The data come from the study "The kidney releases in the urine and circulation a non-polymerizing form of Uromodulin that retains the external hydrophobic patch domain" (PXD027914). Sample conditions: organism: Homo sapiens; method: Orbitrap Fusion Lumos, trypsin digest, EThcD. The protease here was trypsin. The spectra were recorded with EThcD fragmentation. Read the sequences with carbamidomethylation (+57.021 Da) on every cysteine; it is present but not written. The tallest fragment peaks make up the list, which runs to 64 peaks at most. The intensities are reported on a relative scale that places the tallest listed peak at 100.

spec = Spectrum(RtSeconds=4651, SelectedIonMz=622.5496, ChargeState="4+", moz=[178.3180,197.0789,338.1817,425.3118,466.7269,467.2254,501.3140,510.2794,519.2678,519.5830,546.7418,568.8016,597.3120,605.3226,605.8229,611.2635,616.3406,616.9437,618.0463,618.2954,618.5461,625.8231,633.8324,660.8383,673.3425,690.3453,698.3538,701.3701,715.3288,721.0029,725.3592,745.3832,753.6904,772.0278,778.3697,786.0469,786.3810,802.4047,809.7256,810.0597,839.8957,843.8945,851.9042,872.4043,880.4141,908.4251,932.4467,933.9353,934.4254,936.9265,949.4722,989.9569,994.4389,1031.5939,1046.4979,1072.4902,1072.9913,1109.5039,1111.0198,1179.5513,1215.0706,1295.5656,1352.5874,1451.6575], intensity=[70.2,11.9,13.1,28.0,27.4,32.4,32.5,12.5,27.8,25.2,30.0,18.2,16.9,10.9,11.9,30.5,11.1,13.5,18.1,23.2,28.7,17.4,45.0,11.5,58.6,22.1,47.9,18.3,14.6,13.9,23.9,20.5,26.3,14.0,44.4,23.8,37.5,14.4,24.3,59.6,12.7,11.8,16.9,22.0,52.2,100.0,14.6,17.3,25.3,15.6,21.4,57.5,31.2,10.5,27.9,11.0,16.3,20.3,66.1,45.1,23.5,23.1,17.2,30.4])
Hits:
1) DLVRDEGFCEGGVNIHYLEHK [0.99]
Mods: only the fixed ones; Molecular formula: C108H163N31O35S; Theoretical neutral mass: 2486.1649 Da; Matched intensity: 77%; Stretches of unproven order: N14-I15
Fragment matches: 466.7269 is b8++; 467.2254 is b8++ isotope; 501.3140 is c4; 510.2794 is z4; 519.2678 is z8++; 546.7418 is b9++; 568.8016 is z9++; 597.3120 is z10++; 605.3226 is y10++; 605.8229 is y10++ isotope; 611.2635 is b10++; 616.3406 is c5; 618.0463 is parent-H2O++++; 618.2954 is parent-NH3++++; 618.5461 is parent-NH3++++ isotope; 625.8231 is z11++; 633.8324 is y11++; 673.3425 is z5; 690.3453 is z12++; 698.3538 is y12++; 715.3288 is z18+++; 745.3832 is c6; 753.6904 is y19+++; 778.3697 is y13++; 786.0469 is z20+++; 786.3810 is z20+++ isotope; 802.4047 is c7; 839.8957 is c15++; 843.8945 is z14++; 851.9042 is y14++; 872.4043 is z15++; 880.4141 is y15++; 908.4251 is c16++; 932.4467 is b8; 936.9265 is z16++; 949.4722 is c8; 989.9569 is c17++; 994.4389 is z17++; 1046.4979 is c18++; 1072.4902 is z18++; 1072.9913 is z18++ isotope; 1109.5039 is c9; 1111.0198 is c19++; 1179.5513 is c20++; 1295.5656 is c11; 1352.5874 is c12; 1451.6575 is c13